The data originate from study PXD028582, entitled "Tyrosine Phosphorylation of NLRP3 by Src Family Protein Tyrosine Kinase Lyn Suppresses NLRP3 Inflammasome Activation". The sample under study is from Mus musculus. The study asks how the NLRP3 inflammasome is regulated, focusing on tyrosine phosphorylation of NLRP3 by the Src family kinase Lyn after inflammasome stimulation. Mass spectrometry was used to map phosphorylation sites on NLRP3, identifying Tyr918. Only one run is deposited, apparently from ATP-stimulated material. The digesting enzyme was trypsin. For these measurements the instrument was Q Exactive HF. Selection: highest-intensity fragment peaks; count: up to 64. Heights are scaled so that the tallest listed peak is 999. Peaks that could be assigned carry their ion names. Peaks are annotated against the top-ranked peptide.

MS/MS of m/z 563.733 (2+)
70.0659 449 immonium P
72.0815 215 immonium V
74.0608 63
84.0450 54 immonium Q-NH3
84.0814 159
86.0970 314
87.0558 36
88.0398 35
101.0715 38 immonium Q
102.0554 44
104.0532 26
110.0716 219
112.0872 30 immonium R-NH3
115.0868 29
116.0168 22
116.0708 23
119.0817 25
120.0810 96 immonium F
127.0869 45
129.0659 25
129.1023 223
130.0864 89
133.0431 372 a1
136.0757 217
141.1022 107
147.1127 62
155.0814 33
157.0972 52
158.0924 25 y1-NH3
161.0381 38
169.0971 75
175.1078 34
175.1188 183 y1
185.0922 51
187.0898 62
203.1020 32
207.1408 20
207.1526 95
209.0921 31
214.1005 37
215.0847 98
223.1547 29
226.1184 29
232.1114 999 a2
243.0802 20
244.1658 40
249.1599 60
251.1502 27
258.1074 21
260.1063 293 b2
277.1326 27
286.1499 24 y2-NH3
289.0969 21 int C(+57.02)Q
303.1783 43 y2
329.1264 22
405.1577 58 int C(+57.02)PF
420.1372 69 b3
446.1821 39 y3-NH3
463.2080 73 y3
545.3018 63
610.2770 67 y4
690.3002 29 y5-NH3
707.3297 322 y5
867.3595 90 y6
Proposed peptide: C(+57.02)VC(+57.02)PFC(+57.02)QR (confident)
Mods: carbamidomethylation on C1, carbamidomethylation on C3 and carbamidomethylation on C6
Molecular formula: C45H71N15O13S3
Cleavages seen: 6 of 7
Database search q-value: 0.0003
Taxon: Mus musculus
Measured neutral mass: 1125.451 Da
Order taken from the database: C1-V2